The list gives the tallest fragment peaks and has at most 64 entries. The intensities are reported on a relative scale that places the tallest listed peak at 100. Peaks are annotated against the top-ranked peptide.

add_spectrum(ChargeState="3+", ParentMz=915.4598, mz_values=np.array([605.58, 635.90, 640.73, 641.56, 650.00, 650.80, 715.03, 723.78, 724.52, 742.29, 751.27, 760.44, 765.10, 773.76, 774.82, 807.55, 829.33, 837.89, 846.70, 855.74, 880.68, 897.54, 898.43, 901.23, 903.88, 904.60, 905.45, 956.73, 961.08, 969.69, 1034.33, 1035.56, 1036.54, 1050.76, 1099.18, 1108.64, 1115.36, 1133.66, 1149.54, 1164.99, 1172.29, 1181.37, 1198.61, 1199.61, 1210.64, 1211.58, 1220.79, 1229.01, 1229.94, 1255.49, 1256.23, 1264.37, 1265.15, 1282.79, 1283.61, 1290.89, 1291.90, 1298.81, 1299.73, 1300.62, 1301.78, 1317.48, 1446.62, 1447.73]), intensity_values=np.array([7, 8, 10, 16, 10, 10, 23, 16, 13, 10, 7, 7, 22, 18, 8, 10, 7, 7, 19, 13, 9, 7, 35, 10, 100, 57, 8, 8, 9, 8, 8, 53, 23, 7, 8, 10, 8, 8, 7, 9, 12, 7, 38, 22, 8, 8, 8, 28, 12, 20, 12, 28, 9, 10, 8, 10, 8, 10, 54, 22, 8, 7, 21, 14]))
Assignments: y7 = 807.55; y9 +NN = 1035.56; y10 +Y = 1198.61; y12 +FT = 1446.62; b13 = 1298.81; b13++ = 650.00; b16++ +FTY = 855.74; b18++ +NN = 969.69; b21++ +FEE = 1172.29; b22++ +L = 1229.01; b23++ +A = 1264.37; b15-H2O++ = 765.10; b24-H2O++ = 1290.89; y12++ or b14++ = 723.78; b17-H2O++ or b17-NH3++ = 903.88; y11 or b24++ = 1299.73; y9 isotope = 1036.54; y10 isotope = 1199.61; y12 isotope = 1447.73
Candidates:
- QIGVKPGSPEAYAFTYNNFEELAAK (confidence 0.90)
Formula: C126H186N30O39; Theoretical neutral mass: 2743.3493 Da; Share of listed intensity explained: 48%; Bond coverage: 7 of 24; Precursor neutral mass: 2743.358 Da; Order taken from the database: Q1-A13, F14-T15, F19-E21, A24-K25

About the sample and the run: Species listed for the study: Bathymodiolus thermophilus and Bathymodiolus azoricus. Experimental condition: material: gill tissue. Digest: trypsin. Fragments were measured at unit resolution, so match them within 0.5 m/z.